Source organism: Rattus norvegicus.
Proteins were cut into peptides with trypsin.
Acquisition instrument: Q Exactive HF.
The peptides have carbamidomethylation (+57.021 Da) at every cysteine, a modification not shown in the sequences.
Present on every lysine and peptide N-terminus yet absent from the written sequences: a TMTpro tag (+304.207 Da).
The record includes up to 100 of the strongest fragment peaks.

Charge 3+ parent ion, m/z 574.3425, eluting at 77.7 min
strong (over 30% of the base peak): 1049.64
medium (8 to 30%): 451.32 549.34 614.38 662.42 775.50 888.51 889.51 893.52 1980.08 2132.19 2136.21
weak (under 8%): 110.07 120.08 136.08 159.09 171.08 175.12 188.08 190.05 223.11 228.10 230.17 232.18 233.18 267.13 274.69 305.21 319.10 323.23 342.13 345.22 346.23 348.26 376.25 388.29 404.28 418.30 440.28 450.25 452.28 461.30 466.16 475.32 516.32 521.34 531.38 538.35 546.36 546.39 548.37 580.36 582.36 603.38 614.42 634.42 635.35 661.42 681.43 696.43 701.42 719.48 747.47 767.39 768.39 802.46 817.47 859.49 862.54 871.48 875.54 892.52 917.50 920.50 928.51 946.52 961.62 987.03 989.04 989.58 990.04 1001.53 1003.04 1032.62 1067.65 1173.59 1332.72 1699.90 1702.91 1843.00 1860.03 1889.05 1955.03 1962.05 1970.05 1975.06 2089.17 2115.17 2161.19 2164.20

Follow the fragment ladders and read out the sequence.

A neutral mass of 1720.006 Da follows from the precursor at m/z 574.3425 with charge 3+.

y series, read from the C-terminus, starting from water plus a proton (19.018):
y1 451.32: +432.30 = K(+304.21)
y2 614.38: +163.06 = Y
y3 701.42: +87.04 = S
y4 802.46: +101.04 = T
y5 859.49: +57.03 = G
y6 946.52: +87.03 = S
The last y ion falls 774.49 short of MH+, which corresponds to a gap, not read here

Series: b; read from: N-terminus; start: a proton (1.007):
b2 549.34: +548.33 = possibly F + P, or L/I + M, after taking off the terminal +304.21
b3 662.42: +113.08 = L/I
b4 775.50: +113.08 = L/I
b5 862.54: +87.04 = S

So far the sequence reads (548.33 Da)LLSGTSYK, with masses in place of the unread parts. Read L as L or I.

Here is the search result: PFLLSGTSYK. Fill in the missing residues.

The gap of 548.33 is (+304.21)-PF, calculated 548.328.
The peptide's calculated mass is 1720.006 Da.

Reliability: very high
Identified fragments:
mz,ion
662.42,b3
451.32,y1
549.34,b2
614.38,y2
775.50,b4
305.21,whole tag
701.42,y3
136.08,imm(Y)
120.08,imm(F)
862.54,b5
634.42,a3
928.51,y6-H2O
946.52,y6
859.49,y5
521.34,a2
802.46,y4